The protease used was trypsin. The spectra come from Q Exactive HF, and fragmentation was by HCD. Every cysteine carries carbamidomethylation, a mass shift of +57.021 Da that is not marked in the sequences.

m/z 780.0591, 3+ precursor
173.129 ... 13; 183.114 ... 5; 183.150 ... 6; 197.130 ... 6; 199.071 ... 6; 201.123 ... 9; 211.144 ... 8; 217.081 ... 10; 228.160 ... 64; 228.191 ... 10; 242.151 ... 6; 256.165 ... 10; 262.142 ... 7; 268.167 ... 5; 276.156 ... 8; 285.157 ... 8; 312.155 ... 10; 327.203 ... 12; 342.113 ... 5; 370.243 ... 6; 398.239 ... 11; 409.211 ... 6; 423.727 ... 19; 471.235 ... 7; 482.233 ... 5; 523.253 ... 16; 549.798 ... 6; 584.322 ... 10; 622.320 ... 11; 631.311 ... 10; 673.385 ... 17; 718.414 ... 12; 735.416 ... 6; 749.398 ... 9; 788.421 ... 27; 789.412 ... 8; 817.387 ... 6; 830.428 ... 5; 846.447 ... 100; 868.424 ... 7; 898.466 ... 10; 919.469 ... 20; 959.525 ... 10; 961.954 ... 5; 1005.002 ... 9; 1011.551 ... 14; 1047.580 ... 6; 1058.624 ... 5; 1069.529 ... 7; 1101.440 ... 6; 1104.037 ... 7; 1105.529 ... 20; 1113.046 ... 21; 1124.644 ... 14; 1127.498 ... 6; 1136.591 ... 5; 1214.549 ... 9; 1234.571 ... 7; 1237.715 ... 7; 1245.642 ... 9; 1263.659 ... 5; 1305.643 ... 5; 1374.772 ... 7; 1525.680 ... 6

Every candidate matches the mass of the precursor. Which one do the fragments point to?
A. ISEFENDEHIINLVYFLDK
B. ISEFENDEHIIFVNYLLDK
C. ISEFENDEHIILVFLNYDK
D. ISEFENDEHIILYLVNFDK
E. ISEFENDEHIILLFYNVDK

The answer is D.

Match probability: 0.99
Peak labels:
a2 173.129
b2-18 183.114
b2 201.123
y2 262.142
b3-18 312.155
internal LVN 327.203
y3 409.211
y4 523.253
y5 622.320
y6 735.416
y7 898.466
y16^2 1005.002
y8 1011.551
y17^2 1069.529
b9 1101.440
y18-18^2 1104.037
y18^2 1113.046
y9 1124.644
b10 1214.549
y10 1237.715
y11 1374.772